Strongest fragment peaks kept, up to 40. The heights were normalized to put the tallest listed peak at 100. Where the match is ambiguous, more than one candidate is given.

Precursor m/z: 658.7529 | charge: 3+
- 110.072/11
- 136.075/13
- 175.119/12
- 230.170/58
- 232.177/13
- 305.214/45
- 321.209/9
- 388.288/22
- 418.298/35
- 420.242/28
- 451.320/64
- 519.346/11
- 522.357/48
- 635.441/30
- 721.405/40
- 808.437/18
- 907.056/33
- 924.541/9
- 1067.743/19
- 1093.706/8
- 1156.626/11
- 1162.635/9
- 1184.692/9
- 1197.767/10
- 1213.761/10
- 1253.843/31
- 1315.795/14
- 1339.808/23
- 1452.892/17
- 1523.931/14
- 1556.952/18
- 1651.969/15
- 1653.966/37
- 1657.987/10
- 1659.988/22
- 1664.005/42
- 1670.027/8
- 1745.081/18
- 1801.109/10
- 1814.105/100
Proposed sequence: [TMTpro]-LTSDSVK[TMTpro]LAK[TMTpro]
Estimated confidence: 0.99
Runners-up: none
Precursor mass error: +1.3 ppm; Intensity explained: 43%; Backbone bonds with an ion: 8 of 9; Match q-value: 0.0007; Observed mass: 1973.237 Da
Peak assignments: 451.32 [y1]; 522.36 [y2]; 635.44 [y3]; 1067.74 [y4]; 1253.84 [y6]; 1556.95 [y9]; 418.30 [b1]; 519.35 [b2]; 721.41 [b4]; 808.44 [b5]; 1339.81 [b7]; 1452.89 [b8]; 1523.93 [b9]; 305.21 [whole tag]

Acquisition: Organism(s): Mus musculus. Sample details: strain: C57BL/6J; genotype: wild type; mixed in run: ages 6, 15, 24 and 30 months. Protein cleavage by trypsin. Acquisition was done on Orbitrap Fusion Lumos.